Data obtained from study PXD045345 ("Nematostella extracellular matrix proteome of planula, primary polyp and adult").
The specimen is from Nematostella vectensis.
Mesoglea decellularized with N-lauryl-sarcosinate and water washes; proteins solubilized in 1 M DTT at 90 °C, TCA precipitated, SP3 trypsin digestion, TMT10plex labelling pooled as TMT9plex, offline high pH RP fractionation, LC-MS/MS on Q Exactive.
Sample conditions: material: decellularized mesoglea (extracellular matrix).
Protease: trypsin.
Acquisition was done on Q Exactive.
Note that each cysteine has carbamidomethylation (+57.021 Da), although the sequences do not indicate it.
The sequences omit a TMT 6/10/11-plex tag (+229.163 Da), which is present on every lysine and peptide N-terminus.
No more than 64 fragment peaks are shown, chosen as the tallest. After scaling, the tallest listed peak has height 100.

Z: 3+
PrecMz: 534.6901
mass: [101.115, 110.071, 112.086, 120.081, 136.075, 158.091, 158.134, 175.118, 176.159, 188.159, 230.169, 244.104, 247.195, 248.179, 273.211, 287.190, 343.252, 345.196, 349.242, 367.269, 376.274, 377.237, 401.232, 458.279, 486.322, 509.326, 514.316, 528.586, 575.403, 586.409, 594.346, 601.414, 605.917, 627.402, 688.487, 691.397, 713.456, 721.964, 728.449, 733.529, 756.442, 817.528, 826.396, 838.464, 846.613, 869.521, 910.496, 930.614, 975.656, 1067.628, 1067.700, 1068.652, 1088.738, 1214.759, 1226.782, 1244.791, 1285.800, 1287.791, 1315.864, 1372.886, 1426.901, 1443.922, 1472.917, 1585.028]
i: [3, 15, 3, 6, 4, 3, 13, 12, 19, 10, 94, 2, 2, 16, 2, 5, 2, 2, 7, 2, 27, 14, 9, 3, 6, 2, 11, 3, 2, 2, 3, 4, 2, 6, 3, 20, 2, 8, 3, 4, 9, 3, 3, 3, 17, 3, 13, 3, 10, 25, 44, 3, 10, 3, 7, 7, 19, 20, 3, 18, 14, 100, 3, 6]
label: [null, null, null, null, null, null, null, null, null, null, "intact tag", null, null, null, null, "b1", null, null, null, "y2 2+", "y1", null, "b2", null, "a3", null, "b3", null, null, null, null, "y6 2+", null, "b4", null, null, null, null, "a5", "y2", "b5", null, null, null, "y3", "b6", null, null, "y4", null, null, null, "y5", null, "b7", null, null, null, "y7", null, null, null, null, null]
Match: GNIIELKK [0.99]
Modified residues: only the fixed ones | Formula: C65[13C]12H135N14[15N]3O18 | Monoisotopic mass: 1601.0485 Da | Precursor mass error: +0.0 ppm | Bonds covered: 7 of 7 | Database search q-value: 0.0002 | From protein: Complement component C3 (NvC3-1, B9X080) | Neutral mass: 1601.048 Da | Order not shown by the fragments: none